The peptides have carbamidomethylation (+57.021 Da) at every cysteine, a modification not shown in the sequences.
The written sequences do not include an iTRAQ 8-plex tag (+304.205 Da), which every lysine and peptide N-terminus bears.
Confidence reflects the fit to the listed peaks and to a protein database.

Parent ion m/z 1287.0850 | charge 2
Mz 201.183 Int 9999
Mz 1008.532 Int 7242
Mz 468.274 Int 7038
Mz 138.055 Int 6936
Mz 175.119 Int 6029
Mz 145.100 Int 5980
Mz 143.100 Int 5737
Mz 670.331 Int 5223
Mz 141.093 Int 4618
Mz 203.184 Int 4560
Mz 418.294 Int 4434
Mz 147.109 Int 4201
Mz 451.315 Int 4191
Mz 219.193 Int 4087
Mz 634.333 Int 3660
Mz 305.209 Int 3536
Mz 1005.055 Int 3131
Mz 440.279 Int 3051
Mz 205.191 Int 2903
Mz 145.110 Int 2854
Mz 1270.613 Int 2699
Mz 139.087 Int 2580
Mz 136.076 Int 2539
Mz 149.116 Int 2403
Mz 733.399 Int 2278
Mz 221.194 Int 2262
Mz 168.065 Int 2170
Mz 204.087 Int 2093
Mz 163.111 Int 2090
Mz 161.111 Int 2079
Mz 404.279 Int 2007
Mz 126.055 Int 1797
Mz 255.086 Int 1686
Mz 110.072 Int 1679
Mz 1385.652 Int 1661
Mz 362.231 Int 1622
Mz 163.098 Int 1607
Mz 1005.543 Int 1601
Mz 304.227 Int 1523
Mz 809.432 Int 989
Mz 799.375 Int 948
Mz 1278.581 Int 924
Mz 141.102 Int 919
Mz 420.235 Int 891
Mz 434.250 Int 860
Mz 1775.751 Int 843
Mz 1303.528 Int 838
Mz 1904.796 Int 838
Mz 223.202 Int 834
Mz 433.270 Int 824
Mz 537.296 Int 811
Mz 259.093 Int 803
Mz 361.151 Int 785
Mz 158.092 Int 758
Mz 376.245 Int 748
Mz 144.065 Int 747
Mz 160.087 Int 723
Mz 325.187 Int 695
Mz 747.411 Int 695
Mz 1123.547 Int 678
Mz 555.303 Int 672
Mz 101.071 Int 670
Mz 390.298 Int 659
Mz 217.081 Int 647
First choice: YSDESGNMDFDNFISCLVR - 0.99
Modified residues: only the fixed ones; Molecular formula: C103[13C]7H165N28[15N]O38S2; Theoretical neutral mass: 2572.1517 Da; Precursor mass error: +1.5 ppm; Protein match: Calpain small subunit 1 (CAPNS1, P04632); Neutral mass: 2572.155 Da
Fragment ions: 175.12 [y1]; 634.33 [y5]; 747.41 [y6]; 1008.53 [y8]; 1123.55 [y9]; 1270.61 [y10]; 1385.65 [y11]; 468.27 [b1]; 555.30 [b2]; 670.33 [b3]; 799.38 [b4]; 1303.53 [b9]; 158.09 [y1-NH3]; 537.30 [b2-H2O]; 440.28 [a1]; 1278.58 [parent-NH3 2+]; 361.15 [internal ISC]; 136.08 [imm Y]; 305.21 [whole tag]

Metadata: Species: Homo sapiens. The sample: material: uterosacral ligament connective tissue. Proteins were cut into peptides with trypsin. MS/MS acquired on Q Exactive.